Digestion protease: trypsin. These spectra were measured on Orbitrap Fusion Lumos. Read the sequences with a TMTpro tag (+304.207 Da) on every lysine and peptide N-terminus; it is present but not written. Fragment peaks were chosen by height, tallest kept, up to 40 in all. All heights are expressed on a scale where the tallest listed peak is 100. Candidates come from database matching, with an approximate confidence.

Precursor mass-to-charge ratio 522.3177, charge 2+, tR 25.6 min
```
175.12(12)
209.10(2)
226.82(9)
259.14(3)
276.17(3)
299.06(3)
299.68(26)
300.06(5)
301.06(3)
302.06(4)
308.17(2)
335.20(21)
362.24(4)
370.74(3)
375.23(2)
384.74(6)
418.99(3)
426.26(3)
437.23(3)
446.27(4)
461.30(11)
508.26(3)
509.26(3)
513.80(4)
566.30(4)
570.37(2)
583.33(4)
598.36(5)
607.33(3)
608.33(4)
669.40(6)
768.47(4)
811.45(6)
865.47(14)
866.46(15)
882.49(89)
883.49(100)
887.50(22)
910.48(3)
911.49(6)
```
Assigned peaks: 175.12 [y1], 259.14 [y2-NH3], 276.17 [y2], 308.17 [VHA internal], 335.20 [b4++], 362.24 [b1], 375.23 [y3], 384.74 [b5++], 426.26 [b6-H2O++], 446.27 [y4], 461.30 [b2], 513.80 [parent-NH3++], 566.30 [y5-NH3], 570.37 [a3], 583.33 [y5], 598.36 [b3], 669.40 [b4], 768.47 [b5]
Interpretation: GVHAVTR
Est. probability: 0.99
Modifications: only the fixed ones | Formula: C39[13C]7H79N13[15N]2O12 | Error: +0.0 ppm | Observed mass: 1042.621 Da